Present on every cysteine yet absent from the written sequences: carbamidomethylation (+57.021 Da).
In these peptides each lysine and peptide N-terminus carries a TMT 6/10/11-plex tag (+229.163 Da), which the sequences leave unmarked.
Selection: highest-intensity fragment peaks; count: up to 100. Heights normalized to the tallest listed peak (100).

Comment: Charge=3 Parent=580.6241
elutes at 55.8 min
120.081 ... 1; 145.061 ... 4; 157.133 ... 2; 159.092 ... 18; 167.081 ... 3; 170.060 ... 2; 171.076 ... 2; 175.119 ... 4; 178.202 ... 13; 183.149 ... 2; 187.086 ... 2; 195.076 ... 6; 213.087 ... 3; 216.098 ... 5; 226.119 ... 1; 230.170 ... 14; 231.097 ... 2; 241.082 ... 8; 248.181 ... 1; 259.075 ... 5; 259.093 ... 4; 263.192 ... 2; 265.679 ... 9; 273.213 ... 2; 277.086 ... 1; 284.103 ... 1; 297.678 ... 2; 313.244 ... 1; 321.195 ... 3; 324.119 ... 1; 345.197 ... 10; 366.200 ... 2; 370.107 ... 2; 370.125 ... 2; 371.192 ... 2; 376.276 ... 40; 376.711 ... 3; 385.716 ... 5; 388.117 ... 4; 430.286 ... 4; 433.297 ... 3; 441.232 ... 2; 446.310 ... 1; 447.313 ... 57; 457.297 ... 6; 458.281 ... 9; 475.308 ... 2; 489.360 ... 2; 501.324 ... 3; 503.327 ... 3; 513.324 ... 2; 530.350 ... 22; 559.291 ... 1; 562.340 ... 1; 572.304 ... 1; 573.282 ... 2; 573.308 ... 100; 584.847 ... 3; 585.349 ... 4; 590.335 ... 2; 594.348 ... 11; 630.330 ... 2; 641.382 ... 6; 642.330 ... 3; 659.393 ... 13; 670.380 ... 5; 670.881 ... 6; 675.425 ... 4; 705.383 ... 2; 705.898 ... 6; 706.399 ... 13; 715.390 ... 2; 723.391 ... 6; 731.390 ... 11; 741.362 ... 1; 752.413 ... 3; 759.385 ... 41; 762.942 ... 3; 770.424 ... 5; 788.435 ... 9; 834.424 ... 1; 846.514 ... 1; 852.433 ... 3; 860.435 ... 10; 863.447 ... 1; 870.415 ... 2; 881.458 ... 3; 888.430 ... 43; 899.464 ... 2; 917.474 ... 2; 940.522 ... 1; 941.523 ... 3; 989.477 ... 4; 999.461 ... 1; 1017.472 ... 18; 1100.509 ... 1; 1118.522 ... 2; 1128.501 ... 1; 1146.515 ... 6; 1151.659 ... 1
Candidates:
1) DLDWEEEM[+15.9949]AK (confidence 99%)
Modifications: oxidation on M8
Precursor neutral mass: 1738.850 Da
What each peak is: [(376.28, "y1"), (447.31, "y2"), (594.35, "y3"), (297.68, "y3(2+)"), (723.39, "y4"), (852.43, "y5"), (345.20, "b1"), (458.28, "b2"), (573.31, "b3"), (759.39, "b4"), (888.43, "b5"), (1017.47, "b6"), (1146.52, "b7"), (530.35, "y3-CH4SO"), (265.68, "y3-CH4SO(2+)"), (659.39, "y4-CH4SO"), (705.38, "y4-H2O"), (788.44, "y5-CH4SO"), (834.42, "y5-H2O"), (917.47, "y6-CH4SO"), (870.42, "b5-H2O"), (999.46, "b6-H2O"), (1128.50, "b7-H2O"), (430.29, "a2"), (731.39, "a4"), (860.44, "a5"), (989.48, "a6"), (1118.52, "a7"), (559.29, "prec-CH4SO(3+)"), (231.10, "int(EE-CO)"), (241.08, "int(EE-H2O)"), (259.08, "int(EM[+15.9949]-H2O)"), (259.09, "int(EE)"), (277.09, "int(EM[+15.9949])"), (159.09, "immonium W"), (230.17, "whole tag")]

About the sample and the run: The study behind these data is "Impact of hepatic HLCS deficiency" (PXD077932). The analysed material came from Mus musculus. Recorded for this sample: run type: fraction series; material: liver; genotype: Hlcs floxed; time: 24 h fasted; tmt mix: eGFP-injected control and iCre-injected Hlcs liver knockout; fraction: 23. Digestion of the proteins employed trypsin. Run on Orbitrap Fusion Lumos, fragmented with HCD.